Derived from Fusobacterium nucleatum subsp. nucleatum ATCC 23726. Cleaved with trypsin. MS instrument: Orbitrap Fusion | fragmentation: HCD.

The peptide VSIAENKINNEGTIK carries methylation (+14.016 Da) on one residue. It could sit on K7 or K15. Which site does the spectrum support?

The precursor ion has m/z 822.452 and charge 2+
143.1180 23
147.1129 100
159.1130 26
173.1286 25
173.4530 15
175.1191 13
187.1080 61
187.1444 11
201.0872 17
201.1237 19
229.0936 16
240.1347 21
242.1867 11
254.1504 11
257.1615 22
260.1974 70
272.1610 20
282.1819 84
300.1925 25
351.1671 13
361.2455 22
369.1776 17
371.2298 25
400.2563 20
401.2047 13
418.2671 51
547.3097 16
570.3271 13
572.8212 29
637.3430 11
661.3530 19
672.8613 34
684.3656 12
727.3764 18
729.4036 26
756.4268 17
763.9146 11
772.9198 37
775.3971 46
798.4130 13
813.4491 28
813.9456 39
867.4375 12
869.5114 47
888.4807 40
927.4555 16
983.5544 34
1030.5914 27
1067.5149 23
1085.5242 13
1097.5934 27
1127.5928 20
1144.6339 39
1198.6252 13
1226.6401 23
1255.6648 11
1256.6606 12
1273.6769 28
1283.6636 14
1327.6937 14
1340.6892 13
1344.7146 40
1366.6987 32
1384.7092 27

y1 at 147.1129, y2 at 260.1974 and y4 at 418.2671 will fit K7 but will not fit K15. The residue carrying it is K7: VSIAENK(+14.02)INNEGTIK.

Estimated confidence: 0.90
Annotation: [(147.1129, "y1"), (159.1130, "a2"), (173.1286, "int(SI-CO)"), (187.1080, "b2"), (201.0872, "int(AE)"), (201.1237, "int(SI)"), (229.0936, "int(NN)"), (242.1867, "y2-H2O"), (254.1504, "int(SIA-H2O)"), (257.1615, "int(NK(+14.02))"), (260.1974, "y2"), (272.1610, "int(SIA)"), (282.1819, "b3-H2O"), (300.1925, "b3"), (361.2455, "y3"), (371.2298, "b4"), (400.2563, "y4-H2O"), (401.2047, "int(SIAE)"), (418.2671, "y4"), (547.3097, "y5"), (572.8212, "y10++"), (637.3430, "y11++"), (661.3530, "y6"), (672.8613, "y12++"), (729.4036, "y13++"), (756.4268, "b7"), (763.9146, "y14-H2O++"), (772.9198, "y14++"), (775.3971, "y7"), (813.4491, "prec-H2O++"), (813.9456, "prec-NH3++"), (869.5114, "b8"), (888.4807, "y8"), (983.5544, "b9"), (1030.5914, "y9"), (1097.5934, "b10"), (1144.6339, "y10"), (1226.6401, "b11"), (1255.6648, "y11-H2O"), (1256.6606, "y11-NH3"), (1273.6769, "y11"), (1283.6636, "b12"), (1327.6937, "y12-NH3"), (1344.7146, "y12"), (1366.6987, "b13-H2O"), (1384.7092, "b13")]